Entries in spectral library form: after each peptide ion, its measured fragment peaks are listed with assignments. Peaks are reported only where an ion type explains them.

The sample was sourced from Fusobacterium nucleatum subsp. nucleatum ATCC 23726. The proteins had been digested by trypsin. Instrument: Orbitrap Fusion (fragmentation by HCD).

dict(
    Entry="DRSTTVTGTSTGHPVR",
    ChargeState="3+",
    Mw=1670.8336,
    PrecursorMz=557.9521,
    masses=[159.0765, 175.1192, 195.0880, 235.1193, 254.6536, 333.6885, 354.2145, 371.2410, 377.2049, 381.1938, 460.2173, 508.3003, 533.2690, 543.2537, 545.2581, 561.2641, 565.3221, 632.3378, 660.3329, 666.3702, 733.3857, 743.3699, 753.4023, 761.3801, 790.4063, 818.4036, 854.4498, 891.4559, 893.4610, 901.4392, 911.4716, 919.4499, 1012.5190, 1089.5133, 1164.5510],
    heights=[91, 218, 74, 72, 131, 89, 149, 999, 89, 79, 77, 221, 67, 211, 73, 605, 533, 320, 551, 457, 78, 73, 556, 177, 71, 314, 152, 91, 77, 85, 382, 90, 267, 70, 157],
    ann=["int TG", "y1", "int GH", "int HP", "y4^2", "y6^2", "y3-NH3", "y3", "y7^2", "b7^2", "b4", "y4", "a5", "b5-H2O", "b11-H2O^2", "b5", "y5", "a6", "b6", "y6", "a7", "b7-H2O", "y7", "b7", "a8", "b8", "y8", "a9", "y9-H2O", "b9-H2O", "y9", "b9", "y10", "b11-H2O", "b12"]
)
Reliability: 0.99

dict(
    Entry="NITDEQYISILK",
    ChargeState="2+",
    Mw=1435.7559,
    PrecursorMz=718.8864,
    masses=[129.1023, 130.0863, 136.0757, 147.1128, 200.1395, 211.1078, 228.1345, 260.1971, 312.1556, 346.1250, 373.1358, 373.2816, 460.3134, 474.1829, 536.1981, 573.3972, 736.4667, 864.5190, 993.5607, 1108.5864, 1209.6350],
    heights=[120, 75, 56, 170, 999, 44, 240, 104, 47, 43, 84, 47, 206, 73, 49, 81, 46, 50, 44, 49, 124],
    ann=["y1-H2O", "y1-NH3", "immonium Y", "y1", "a2", "b2-NH3", "b2", "y2", "b3-NH3", "int TDE", "int DEQ", "y3", "y4", "int TDEQ", "int DEQY", "y5", "y6", "y7", "y8", "y9", "y10"]
)
Reliability: 0.99

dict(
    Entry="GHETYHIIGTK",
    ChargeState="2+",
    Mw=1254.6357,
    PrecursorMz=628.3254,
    masses=[129.1023, 130.0863, 136.0758, 147.1129, 167.0928, 195.0878, 223.1556, 230.1502, 248.1609, 251.1507, 267.1093, 287.1718, 301.1302, 305.1824, 306.1201, 324.1307, 363.1543, 400.2560, 402.1776, 407.1679, 414.2143, 418.2667, 419.6965, 425.1785, 515.2615, 531.2205, 531.3508, 570.2314, 588.2416, 599.8149, 668.4101, 697.3058, 707.2907, 725.3010, 810.3888, 831.4727, 838.3854, 932.5198, 1043.5525, 1061.5620],
    heights=[225, 121, 61, 254, 373, 999, 49, 42, 108, 68, 53, 54, 68, 353, 106, 248, 200, 45, 217, 66, 69, 302, 58, 70, 122, 235, 118, 81, 78, 40, 99, 100, 55, 255, 87, 65, 103, 147, 73, 196],
    ann=["y1-H2O", "y1-NH3", "immonium Y", "y1", "a2", "b2", "int HI-CO", "y2-H2O", "y2", "int HI", "int HE", "y3-H2O", "int YH", "y3", "b3-H2O", "b3", "b6^2", "y4-H2O", "int TYH", "b4-H2O", "int YHI", "y4", "b7^2", "b4", "int TYHI", "int HETY", "y5", "b5-H2O", "b5", "y10^2", "y6", "a6", "b6-H2O", "b6", "a7", "y7", "b7", "y8", "y9-H2O", "y9"]
)
Reliability: 0.99

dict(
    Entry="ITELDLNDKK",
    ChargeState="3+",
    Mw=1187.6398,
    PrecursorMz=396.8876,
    masses=[129.1025, 130.0865, 147.1131, 187.1445, 197.1289, 215.1395, 244.1299, 257.1980, 275.2085, 326.1718, 372.2252, 487.2531, 504.2793, 617.3631, 732.3897, 845.4733],
    heights=[999, 281, 394, 209, 342, 312, 59, 76, 278, 62, 105, 99, 217, 157, 210, 103],
    ann=["y1-H2O", "y1-NH3", "y1", "a2", "b2-H2O", "b2", "y4-NH3^2", "y2-H2O", "y2", "b3-H2O", "y3-H2O", "y4-NH3", "y4", "y5", "y6", "y7"]
)
Reliability: 0.99

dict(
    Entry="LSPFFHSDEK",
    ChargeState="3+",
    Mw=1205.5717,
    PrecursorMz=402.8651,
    masses=[110.0716, 120.0810, 129.1026, 130.0866, 147.1132, 173.1290, 183.1134, 201.1240, 258.1458, 276.1564, 340.1265, 469.1710, 478.2162, 487.1926, 597.2651, 615.2755, 762.3437],
    heights=[604, 999, 721, 412, 660, 615, 444, 238, 665, 340, 426, 173, 419, 177, 138, 313, 166],
    ann=["immonium H", "immonium F", "y1-H2O", "y1-NH3", "y1", "a2", "b2-H2O", "b2", "y2-H2O", "y2", "int HSD", "int HSDE", "y4", "int FHSD", "y5-H2O", "y5", "y6"]
)
Reliability: 0.99